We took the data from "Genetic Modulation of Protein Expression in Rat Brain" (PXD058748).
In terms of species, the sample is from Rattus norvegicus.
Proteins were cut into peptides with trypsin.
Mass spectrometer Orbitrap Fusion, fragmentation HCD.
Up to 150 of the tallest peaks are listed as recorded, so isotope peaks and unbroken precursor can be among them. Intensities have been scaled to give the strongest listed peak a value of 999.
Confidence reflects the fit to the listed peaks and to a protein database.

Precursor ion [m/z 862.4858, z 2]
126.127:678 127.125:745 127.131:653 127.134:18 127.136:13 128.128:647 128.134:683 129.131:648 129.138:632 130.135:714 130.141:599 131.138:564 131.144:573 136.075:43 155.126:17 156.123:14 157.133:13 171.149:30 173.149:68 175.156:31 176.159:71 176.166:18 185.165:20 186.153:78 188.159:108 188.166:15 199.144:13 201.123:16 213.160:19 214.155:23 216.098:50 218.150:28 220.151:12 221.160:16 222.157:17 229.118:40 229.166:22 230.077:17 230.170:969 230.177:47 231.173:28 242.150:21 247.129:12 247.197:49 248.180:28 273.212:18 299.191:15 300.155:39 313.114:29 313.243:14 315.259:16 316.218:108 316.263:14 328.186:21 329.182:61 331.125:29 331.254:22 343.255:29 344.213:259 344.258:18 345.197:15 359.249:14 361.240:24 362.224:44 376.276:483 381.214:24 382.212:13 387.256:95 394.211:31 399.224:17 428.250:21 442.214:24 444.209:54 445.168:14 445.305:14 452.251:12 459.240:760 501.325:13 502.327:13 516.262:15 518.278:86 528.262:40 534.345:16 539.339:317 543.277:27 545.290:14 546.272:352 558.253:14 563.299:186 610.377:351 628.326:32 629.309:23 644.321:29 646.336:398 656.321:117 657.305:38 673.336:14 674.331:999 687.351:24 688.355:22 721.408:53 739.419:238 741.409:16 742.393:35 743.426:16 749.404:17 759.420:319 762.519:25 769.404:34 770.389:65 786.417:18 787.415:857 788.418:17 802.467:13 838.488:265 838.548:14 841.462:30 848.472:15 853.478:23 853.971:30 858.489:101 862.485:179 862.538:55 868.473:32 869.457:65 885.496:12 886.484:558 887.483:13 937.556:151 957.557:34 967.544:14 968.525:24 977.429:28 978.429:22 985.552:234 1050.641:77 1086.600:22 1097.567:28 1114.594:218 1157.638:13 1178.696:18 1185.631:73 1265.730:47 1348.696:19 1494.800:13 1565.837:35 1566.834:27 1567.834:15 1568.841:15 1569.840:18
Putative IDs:
  [+229.1629]-NDSQLVVEAYK[+229.1629]	0.99
Theoretical neutral mass: 1722.9558 Da
Precursor mass error: +0.7 ppm
Backbone bonds with an ion: 10 of 10
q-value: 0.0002
Precursor neutral mass: 1722.957 Da
Order taken from the database: none
Ion assignments:
y1 376.276
y2 539.339
y3 610.377
y4 739.419
y5 838.488
y6 937.556
y7 1050.641
y8 1178.696
y9 1265.730
b1 344.213
b2 459.240
b3 546.272
b4 674.331
b5 787.415
b6 886.484
b7 985.552
b8 1114.594
b9 1185.631
b10 1348.696
y1-17 359.249
y4-18 721.408
b2-17 442.214
b3-18 528.262
b4-18 656.321
b4-17 657.305
b5-18 769.404
b5-17 770.389
b6-18 868.473
b6-17 869.457
b7-18 967.544
b7-17 968.525
b8-17 1097.567
a1 316.218
a3 518.278
a4 646.336
a5 759.420
a6 858.489
a7 957.557
a8 1086.600
a9 1157.638
precursor-18(2+) 853.478
precursor-17(2+) 853.971
precursor(2+) 862.485
internal VV-28 171.149
internal LV-28 185.165
internal VV 199.144
internal VE-28 201.123
internal LV 213.160
internal QL-28 214.155
internal SQ 216.098
internal VE 229.118
internal QL 242.150
internal VEA 300.155
internal DSQ-18 313.114
internal VVE 328.186
internal SQL 329.182
internal DSQ 331.125
internal VVEA 399.224
internal SQLV 428.250
internal DSQL 444.209
Imm-Y 136.075
tag ion 230.170
tag reporter 126.127
tag reporter 127.125
tag reporter 127.131
tag reporter 127.134
tag reporter 127.136
tag reporter 128.128
tag reporter 128.134
tag reporter 129.131
tag reporter 129.138
tag reporter 130.135
tag reporter 130.141
tag reporter 131.138
tag reporter 131.144
tag ion iso1 231.173
b5 iso1 788.418
b6 iso1 887.483